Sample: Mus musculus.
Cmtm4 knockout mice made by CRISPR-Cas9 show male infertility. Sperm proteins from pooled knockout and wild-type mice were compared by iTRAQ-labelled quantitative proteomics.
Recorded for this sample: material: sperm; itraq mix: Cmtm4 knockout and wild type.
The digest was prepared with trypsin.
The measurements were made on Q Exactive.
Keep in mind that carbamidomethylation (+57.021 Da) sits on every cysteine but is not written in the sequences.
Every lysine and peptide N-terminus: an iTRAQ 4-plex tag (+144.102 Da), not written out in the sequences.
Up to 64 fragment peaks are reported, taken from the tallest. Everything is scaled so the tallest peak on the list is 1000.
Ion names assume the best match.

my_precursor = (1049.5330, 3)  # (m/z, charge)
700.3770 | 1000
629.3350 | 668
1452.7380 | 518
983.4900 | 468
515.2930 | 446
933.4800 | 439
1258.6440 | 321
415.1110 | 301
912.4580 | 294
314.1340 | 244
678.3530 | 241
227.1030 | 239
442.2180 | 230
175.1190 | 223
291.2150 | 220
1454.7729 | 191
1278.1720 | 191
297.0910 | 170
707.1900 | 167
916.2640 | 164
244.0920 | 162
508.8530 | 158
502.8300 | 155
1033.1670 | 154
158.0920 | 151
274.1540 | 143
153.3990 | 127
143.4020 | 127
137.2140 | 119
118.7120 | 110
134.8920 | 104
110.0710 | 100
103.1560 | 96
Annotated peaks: 175.1190: y1 +R, 933.4800: y8, 1258.6440: y11 +PLD, 678.3530: y12(2+) +P, 1452.7380: y13 +P, 274.1540: b1 +E, 515.2930: b3 +LQ, 629.3350: b4 +N, 700.3770: b5 +A, 912.4580: b7 +PD, 983.4900: b8 +A, 158.0920: y1-NH3, 227.1030: int PE, 314.1340: int PES
Hits:
  ELQNAPDAIPESGVEPPPLDTAWVEATR - 0.90
Modifications: only the fixed ones | Chemical formula: C136[13C]3H216N35[15N]O47 | Theoretical neutral mass: 3145.5690 Da | Explained intensity: 64% | Bond coverage: 11 of 27 | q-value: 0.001 | Protein match: COP9 signalosome complex subunit 1 (Gps1, Q99LD4) | Location: 88-115 | Taxon: Mus musculus | Precursor neutral mass: 3145.577 Da